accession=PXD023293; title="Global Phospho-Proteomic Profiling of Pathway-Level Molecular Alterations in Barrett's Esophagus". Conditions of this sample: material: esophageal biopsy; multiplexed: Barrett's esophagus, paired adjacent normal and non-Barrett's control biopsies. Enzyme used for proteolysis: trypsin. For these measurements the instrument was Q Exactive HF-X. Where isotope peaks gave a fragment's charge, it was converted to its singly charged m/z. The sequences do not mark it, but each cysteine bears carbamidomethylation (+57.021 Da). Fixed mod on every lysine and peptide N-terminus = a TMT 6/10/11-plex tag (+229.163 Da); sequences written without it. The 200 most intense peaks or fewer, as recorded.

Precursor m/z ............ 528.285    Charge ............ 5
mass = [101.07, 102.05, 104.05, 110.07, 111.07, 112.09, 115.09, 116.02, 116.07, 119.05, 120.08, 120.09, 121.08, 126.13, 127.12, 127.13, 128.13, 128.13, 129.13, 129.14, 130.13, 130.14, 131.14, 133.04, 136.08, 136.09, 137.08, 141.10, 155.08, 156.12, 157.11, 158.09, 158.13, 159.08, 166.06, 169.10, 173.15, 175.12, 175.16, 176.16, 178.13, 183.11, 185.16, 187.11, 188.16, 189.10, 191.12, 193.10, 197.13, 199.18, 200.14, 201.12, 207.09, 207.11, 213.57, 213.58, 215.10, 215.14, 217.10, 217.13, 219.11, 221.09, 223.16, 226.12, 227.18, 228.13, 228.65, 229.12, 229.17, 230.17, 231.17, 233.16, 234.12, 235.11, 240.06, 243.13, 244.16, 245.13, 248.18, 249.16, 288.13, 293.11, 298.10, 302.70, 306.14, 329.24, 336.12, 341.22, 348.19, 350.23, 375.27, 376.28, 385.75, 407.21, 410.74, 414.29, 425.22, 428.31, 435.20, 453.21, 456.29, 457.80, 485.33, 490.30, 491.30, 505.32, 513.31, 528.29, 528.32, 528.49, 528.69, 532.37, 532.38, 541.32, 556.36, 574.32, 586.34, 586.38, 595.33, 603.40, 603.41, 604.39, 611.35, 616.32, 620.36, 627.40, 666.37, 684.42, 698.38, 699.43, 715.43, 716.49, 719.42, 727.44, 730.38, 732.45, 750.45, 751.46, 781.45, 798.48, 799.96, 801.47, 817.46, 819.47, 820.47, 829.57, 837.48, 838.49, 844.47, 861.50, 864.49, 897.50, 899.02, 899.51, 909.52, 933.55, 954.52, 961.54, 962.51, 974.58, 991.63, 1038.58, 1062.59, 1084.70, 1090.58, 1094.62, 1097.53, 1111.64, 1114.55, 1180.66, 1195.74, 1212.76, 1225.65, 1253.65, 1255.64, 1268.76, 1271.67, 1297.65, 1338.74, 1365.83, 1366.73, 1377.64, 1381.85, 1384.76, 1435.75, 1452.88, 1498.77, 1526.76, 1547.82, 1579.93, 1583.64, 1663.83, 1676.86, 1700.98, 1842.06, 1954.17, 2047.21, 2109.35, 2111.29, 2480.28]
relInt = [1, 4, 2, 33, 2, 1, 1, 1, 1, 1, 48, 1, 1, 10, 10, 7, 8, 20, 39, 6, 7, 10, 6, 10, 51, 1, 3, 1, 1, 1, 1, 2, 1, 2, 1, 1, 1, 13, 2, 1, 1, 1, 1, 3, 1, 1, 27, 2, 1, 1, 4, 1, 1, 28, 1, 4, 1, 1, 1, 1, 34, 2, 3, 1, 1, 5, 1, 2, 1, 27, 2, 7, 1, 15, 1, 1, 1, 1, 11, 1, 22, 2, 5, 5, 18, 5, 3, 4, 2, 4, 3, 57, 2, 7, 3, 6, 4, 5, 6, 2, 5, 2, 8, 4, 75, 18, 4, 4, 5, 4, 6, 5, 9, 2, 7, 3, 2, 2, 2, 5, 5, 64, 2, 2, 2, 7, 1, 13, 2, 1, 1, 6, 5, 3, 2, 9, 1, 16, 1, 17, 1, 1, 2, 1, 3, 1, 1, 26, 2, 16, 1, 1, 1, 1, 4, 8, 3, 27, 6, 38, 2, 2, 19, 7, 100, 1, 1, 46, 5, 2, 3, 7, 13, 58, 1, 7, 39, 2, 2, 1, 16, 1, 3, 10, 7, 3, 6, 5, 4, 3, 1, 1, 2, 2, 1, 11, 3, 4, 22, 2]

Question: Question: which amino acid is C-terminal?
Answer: R = arginine.

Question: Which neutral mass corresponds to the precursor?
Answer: Taking the proton mass 1.00728 off the m/z and then multiplying by 5 gives 2636.389 Da.

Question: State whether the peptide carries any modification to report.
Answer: Modifications to report: none.

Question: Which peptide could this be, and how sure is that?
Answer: RQNVAYEYLCHLEEAKR
Match probability: 99%

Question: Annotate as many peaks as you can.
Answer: 175.12 [y1] | 532.38 [y2] | 603.41 [y3] | 732.45 [y4] | 861.50 [y5] | 974.58 [y6] | 1111.64 [y7] | 1271.67 [y8] | 1384.76 [y9] | 1547.82 [y10] | 1676.86 [y11] | 727.44 [b4] | 798.48 [b5] | 961.54 [b6] | 1090.58 [b7] | 1253.65 [b8] | 1366.73 [b9] | 1526.76 [b10] | 1663.83 [b11] | 157.11 [y1-18] | 158.09 [y1-17] | 586.38 [y3-17] | 715.43 [y4-17] | 844.47 [y5-17] | 1094.62 [y7-17] | 611.35 [b3-17] | 781.45 [b5-17] | 933.55 [a6] | 1062.59 [a7] | 1225.65 [a8] | 1338.74 [a9] | 1498.77 [a10] | 528.29 [parent(5+)] | 101.07 [Imm-Q] | 102.05 [Imm-E] | 110.07 [Imm-H] | 112.09 [Imm-R-17] | 133.04 [Imm-C(cam)] | 136.08 [Imm-Y] | 230.17 [intact tag] | 126.13 [tag reporter] | 127.12 [tag reporter] | 127.13 [tag reporter] | 128.13 [tag reporter] | 128.13 [tag reporter] | 129.13 [tag reporter] | 129.14 [tag reporter] | 130.13 [tag reporter] | 130.14 [tag reporter] | 131.14 [tag reporter] | 111.07 [Imm-H M+1] | 137.08 [Imm-Y M+1] | 231.17 [intact tag M+1] | 528.49 [parent(5+) M+1] | 528.69 [parent(5+) M+2]

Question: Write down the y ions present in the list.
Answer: y1, y2, y3, y4, y5, y6, y7, y8, y9, y10 and y11.

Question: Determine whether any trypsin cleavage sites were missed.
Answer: 2 left uncut: after R1 and K16.